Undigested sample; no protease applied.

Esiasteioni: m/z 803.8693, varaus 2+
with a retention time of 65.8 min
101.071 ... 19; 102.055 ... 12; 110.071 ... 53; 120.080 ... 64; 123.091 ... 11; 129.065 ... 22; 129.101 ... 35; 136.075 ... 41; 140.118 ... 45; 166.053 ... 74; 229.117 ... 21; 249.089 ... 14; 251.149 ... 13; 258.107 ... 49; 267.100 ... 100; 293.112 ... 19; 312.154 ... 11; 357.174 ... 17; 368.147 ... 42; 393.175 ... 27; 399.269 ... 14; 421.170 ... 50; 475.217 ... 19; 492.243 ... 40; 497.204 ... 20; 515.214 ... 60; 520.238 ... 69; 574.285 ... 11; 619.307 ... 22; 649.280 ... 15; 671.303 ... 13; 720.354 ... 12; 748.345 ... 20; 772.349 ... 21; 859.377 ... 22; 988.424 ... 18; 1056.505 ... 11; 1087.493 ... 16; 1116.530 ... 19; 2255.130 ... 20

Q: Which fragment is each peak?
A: a(2) 101.07 | imm(E) 102.06 | imm(F) 120.08 | b(2) 129.07 | imm(Y) 136.08 | y(1) 166.05 | internal VE 229.12 | y(2)-H2O 249.09 | b(3) 258.11 | y(2) 267.10 | internal EY 293.11 | y(3) 368.15 | a(4) 393.18 | b(4) 421.17 | a(5) 492.24 | y(4)-H2O 497.20 | y(4) 515.21 | b(5) 520.24 | b(6) 619.31 | y(6) 671.30 | a(7) 720.35 | b(7) 748.35 | y(7) 772.35 | y(8) 859.38 | y(9) 988.42 | y(10) 1087.49

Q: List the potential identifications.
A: GAEYVVESTGVFTTM(+15.99)
Estimated confidence: confident, 99%

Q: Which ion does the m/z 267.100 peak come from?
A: m/z: 267.100 | Ion: y(2) | Description: the last 2 residues (TM), charge 1+

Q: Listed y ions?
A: y1, y2, y3, y4, y6, y7, y8, y9 and y10.

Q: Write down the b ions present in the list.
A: b2, b3, b4, b5, b6 and b7.